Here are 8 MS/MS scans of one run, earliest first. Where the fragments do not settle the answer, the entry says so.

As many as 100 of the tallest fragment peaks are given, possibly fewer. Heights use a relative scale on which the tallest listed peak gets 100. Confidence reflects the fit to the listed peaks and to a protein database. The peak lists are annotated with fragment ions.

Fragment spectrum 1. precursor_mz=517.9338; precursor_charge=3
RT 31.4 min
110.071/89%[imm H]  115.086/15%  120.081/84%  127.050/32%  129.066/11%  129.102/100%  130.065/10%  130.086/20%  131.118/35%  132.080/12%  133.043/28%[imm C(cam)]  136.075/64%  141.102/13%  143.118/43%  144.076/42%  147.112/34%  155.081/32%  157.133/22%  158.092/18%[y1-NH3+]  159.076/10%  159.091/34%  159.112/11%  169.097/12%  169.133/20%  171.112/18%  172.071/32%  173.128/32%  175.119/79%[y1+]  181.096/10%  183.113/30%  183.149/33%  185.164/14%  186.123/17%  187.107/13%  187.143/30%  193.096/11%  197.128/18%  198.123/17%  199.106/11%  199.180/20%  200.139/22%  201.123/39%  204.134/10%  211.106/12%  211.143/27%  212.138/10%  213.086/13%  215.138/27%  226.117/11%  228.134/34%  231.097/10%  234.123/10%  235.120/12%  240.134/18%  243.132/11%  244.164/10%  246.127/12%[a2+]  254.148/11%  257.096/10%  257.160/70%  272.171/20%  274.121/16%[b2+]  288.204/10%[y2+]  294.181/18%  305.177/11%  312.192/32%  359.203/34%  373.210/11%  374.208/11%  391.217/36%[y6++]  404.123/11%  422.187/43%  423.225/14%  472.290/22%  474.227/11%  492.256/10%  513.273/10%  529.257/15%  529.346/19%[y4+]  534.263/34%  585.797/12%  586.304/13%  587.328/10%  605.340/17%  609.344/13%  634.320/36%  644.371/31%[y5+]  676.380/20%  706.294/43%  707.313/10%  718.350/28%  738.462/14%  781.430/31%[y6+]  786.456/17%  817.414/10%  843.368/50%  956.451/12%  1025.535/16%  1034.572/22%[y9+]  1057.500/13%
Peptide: LC[Carbamidomethyl]QDPGVHDIQLR via the M+1 peak [moderate]
Precursor neutral mass: 1550.780 Da (M+1 peak)

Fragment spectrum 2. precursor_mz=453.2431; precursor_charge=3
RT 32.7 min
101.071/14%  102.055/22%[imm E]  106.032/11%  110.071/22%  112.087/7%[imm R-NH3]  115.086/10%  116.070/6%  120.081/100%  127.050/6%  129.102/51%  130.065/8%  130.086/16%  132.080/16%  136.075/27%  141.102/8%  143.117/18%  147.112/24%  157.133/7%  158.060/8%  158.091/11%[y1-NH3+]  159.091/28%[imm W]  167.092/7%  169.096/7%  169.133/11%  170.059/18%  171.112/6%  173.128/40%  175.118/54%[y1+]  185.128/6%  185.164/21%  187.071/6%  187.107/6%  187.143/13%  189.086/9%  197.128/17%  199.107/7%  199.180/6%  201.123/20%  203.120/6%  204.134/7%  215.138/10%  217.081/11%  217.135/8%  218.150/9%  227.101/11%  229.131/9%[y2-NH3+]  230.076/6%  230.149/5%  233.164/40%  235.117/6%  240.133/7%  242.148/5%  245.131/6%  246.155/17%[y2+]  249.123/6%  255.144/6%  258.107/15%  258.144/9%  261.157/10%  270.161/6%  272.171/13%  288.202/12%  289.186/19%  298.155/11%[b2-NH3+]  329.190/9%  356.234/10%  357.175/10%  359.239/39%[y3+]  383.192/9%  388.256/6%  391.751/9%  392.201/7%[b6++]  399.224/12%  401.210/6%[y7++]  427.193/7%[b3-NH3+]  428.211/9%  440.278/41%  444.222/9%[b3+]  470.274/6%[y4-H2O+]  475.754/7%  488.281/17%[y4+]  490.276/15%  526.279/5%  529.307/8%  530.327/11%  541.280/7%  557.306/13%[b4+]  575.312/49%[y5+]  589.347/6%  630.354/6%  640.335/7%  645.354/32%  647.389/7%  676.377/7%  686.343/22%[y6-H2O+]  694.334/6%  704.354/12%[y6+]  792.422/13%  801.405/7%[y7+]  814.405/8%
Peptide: WKELPESELAR [moderate]
Precursor neutral mass: 1356.707 Da

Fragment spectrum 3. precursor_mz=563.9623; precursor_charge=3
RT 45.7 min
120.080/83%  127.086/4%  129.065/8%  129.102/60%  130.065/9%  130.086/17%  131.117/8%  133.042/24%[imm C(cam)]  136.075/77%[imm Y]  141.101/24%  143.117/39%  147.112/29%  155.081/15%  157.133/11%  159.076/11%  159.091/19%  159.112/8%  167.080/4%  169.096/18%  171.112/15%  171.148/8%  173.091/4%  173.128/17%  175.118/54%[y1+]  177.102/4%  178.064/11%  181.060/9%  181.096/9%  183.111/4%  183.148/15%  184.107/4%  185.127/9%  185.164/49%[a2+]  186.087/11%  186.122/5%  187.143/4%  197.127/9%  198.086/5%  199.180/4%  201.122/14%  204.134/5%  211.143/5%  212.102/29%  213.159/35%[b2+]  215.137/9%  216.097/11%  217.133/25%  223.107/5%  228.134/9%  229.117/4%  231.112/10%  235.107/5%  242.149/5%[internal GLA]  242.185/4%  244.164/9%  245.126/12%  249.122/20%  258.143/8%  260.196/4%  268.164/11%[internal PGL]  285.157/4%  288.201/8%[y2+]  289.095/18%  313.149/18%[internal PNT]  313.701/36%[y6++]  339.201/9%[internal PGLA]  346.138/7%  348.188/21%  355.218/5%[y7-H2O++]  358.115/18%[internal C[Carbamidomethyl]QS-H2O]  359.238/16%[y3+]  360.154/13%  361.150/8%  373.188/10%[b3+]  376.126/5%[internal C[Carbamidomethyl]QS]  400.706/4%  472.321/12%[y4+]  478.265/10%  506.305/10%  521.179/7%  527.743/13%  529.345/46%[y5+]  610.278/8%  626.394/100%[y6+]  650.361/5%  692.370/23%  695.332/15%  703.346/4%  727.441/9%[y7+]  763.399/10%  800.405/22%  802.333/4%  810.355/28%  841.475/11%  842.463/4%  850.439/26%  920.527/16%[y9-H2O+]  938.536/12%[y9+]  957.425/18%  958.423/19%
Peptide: VLC[Carbamidomethyl]QSYPNTPGLAIR via the M+1 peak [moderate] / VLC[Carbamidomethyl]Q[Deamidated]SYPNTPGLAIR [very weak]
Either deamidation, or the instrument picked a heavier isotope.
Precursor neutral mass: 1688.865 Da (M+1 peak)

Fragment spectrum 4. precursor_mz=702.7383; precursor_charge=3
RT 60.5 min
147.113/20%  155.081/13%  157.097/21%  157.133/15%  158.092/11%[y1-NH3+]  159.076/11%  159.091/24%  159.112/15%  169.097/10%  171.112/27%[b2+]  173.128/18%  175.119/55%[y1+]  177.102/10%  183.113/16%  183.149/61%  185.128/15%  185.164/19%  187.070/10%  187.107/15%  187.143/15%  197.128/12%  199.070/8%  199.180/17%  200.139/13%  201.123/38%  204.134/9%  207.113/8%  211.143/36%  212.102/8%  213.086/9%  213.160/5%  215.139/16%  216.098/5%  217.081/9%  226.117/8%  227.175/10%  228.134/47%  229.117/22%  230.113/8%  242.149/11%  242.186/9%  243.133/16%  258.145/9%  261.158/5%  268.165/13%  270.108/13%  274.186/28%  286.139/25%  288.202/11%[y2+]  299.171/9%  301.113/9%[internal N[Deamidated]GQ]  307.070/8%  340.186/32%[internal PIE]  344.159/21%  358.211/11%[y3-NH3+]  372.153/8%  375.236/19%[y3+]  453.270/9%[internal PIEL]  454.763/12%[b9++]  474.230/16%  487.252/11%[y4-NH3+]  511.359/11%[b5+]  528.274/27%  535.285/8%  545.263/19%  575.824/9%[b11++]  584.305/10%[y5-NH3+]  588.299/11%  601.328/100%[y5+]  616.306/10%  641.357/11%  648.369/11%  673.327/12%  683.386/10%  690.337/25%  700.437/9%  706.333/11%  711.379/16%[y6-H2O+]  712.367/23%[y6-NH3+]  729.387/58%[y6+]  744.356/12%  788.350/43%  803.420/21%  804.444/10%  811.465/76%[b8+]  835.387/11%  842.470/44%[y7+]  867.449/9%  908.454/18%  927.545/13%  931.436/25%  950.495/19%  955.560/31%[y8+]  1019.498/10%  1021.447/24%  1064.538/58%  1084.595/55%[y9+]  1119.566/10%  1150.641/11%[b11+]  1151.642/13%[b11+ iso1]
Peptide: GLIKVN[Deamidated]GQPIELIQPESLR via the M+1 peak [strong] / GLIKVNGQ[Deamidated]PIELIQPESLR via the M+1 peak [very weak]
Explained intensity: 35% | Backbone bonds with an ion: 12 of 18 | Precursor neutral mass: 2105.193 Da (M+1 peak)

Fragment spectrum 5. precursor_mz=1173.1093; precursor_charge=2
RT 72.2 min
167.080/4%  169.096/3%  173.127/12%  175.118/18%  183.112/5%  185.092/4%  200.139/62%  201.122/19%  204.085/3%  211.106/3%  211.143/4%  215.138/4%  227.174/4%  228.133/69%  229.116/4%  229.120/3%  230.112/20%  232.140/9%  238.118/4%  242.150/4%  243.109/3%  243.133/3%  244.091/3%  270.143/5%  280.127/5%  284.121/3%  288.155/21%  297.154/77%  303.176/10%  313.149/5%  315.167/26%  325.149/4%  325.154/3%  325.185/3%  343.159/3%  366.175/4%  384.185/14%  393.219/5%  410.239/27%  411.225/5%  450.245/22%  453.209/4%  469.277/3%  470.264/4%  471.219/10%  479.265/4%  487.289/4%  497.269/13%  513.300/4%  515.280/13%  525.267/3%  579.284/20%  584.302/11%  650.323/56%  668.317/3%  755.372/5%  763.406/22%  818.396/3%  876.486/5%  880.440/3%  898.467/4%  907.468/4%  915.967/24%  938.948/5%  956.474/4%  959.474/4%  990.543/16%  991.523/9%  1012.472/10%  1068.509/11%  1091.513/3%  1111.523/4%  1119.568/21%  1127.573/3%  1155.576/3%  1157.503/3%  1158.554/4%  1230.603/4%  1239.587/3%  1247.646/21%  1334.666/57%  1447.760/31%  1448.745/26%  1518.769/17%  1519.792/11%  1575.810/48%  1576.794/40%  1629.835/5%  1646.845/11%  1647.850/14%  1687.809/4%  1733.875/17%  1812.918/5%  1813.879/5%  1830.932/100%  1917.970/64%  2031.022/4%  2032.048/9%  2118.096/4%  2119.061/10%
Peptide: no reliable match
Precursor neutral mass: 2344.204 Da

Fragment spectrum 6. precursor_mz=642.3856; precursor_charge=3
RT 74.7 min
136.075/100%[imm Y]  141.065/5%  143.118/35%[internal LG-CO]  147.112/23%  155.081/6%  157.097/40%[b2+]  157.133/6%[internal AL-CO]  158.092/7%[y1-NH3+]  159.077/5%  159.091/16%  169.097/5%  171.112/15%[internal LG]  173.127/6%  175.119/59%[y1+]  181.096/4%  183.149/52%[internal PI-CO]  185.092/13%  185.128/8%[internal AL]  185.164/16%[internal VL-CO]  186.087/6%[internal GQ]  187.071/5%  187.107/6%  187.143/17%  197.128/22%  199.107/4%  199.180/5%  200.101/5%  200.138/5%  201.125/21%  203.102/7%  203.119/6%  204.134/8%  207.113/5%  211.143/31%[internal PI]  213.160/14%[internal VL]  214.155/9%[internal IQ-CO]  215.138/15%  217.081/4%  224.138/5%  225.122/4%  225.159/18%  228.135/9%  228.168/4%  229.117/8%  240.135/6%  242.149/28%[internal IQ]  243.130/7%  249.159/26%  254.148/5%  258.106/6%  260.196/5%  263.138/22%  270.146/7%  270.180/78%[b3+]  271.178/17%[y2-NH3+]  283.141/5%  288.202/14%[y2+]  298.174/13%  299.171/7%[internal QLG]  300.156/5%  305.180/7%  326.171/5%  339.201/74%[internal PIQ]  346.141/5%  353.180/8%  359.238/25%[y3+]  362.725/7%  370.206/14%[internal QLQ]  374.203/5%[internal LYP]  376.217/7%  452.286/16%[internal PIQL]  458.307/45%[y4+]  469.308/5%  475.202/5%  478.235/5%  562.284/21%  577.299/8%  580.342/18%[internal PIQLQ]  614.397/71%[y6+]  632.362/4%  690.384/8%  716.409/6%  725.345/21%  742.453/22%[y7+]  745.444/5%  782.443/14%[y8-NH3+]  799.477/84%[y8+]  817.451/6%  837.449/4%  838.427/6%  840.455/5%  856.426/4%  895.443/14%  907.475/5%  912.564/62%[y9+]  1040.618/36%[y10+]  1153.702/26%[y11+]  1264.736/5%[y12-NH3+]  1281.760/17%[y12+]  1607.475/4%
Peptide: GVLYPIQLQLGQGVVALR via the M+1 peak [very strong]
Explained intensity: 66% | Backbone bonds with an ion: 13 of 17 | Precursor neutral mass: 1924.135 Da (M+1 peak)

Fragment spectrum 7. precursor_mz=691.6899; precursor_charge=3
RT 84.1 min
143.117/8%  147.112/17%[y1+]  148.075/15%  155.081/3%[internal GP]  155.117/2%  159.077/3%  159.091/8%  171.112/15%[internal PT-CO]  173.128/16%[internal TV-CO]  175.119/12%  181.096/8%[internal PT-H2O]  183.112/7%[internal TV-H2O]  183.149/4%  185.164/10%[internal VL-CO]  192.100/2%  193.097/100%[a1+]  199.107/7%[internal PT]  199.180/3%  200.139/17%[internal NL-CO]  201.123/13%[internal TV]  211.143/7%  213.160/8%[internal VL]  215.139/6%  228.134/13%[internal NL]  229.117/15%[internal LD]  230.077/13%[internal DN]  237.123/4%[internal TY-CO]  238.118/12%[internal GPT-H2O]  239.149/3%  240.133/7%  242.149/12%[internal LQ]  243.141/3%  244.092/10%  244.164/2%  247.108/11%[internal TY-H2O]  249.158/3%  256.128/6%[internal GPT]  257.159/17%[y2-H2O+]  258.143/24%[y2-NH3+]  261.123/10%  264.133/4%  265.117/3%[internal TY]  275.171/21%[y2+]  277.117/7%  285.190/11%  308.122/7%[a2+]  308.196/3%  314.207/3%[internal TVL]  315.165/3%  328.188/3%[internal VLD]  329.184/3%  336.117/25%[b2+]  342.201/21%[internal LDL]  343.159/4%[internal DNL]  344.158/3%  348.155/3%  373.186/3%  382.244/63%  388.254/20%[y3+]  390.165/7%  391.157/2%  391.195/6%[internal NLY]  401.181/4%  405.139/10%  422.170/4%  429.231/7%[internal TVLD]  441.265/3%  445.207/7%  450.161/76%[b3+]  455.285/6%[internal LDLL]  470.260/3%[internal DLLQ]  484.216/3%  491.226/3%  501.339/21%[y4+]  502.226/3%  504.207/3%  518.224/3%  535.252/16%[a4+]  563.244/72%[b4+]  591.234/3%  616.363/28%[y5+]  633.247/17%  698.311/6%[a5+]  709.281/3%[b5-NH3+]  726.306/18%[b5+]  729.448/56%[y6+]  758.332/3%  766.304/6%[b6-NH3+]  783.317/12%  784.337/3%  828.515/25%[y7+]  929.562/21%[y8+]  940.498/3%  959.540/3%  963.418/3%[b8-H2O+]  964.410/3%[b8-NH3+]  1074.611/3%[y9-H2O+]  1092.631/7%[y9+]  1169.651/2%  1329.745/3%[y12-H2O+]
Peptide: [Carbamidomethyl]-YDNLYGPTYTVLDLLQK [moderate]
Precursor neutral mass: 2072.048 Da

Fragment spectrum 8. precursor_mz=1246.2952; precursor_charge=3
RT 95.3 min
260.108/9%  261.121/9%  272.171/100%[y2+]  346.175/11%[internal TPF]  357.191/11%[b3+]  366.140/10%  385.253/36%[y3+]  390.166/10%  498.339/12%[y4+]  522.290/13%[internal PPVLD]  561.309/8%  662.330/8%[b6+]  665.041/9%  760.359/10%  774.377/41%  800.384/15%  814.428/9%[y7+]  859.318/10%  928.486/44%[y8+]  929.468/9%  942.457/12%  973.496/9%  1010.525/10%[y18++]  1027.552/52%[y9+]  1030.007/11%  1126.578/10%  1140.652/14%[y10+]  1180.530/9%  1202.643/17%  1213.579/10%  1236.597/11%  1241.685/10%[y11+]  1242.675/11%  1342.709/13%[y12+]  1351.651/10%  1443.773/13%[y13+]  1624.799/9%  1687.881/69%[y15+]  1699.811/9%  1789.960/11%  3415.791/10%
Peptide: VWAFASPPVLDYDAALAC[Carbamidomethyl]TPFTTTIVNNSDIIPR via the M+1 peak [strong]
Explained intensity: 60% | Backbone bonds with an ion: 14 of 33 | Precursor neutral mass: 3735.864 Da (M+1 peak)

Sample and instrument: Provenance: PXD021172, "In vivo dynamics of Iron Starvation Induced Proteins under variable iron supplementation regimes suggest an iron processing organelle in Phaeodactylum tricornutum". Sample from Phaeodactylum tricornutum. Sample conditions: material: cells. Proteolytic enzyme: trypsin. MS/MS acquired on Q Exactive Plus.